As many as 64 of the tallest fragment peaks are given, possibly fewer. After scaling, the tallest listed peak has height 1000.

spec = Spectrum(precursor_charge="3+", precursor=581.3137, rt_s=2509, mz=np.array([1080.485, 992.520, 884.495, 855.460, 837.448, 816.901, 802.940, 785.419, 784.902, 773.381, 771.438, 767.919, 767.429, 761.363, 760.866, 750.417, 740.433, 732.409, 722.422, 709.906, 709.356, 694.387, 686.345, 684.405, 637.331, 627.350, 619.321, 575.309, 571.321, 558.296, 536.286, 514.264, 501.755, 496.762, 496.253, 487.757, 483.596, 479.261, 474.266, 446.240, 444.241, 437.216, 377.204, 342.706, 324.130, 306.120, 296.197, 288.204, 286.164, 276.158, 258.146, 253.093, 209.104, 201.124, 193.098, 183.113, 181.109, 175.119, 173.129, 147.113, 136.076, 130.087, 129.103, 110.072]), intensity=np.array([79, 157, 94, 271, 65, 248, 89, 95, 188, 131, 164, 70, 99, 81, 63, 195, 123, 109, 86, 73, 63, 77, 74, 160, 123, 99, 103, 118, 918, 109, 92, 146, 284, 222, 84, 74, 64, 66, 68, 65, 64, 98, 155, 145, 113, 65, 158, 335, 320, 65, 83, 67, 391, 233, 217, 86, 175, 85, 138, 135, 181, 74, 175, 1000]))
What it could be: {"HAN[Deamidated]IVTLHDIIHTEK": "almost certain"}
PTMs: deamidation on N3
Calculated monoisotopic mass: 1740.9159 Da
Precursor error: +1.9 ppm
Source protein: Cyclin-dependent kinase 16 (CDK16, Q00536)
Location: 220-234
Peak labels: H immonium = 110.072, y1-H2O = 129.103, y1-NH3 = 130.087, y1 = 147.113, int. VT-CO = 173.129, a2 = 181.109, int. VT-H2O = 183.113, int. VT = 201.124, b2 = 209.104, int. HD = 253.093, y2-H2O = 258.146, y2 = 276.158, b3-H2O = 306.120, b3 = 324.130, y3 = 377.204, b4 = 437.216, b8 2+ = 444.241, int. LHDI = 479.261, y8-H2O 2+ = 487.757, y4-H2O = 496.253, y8 2+ = 496.762, b9 2+ = 501.755, y4 = 514.264, b5 = 536.286, b10 2+ = 558.296, precursor-H2O 3+ = 575.309, b6-H2O = 619.321, y5 = 627.350, b6 = 637.331, y12 2+ = 709.906, y6-H2O = 722.422, b7-H2O = 732.409, y6 = 740.433, b7 = 750.417, y14 2+ = 802.940, y7-H2O = 837.448, y7 = 855.460, y8 = 992.520

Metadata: Species sampled: Homo sapiens. Protease for the digest: trypsin. Which fragmentation method? HCD.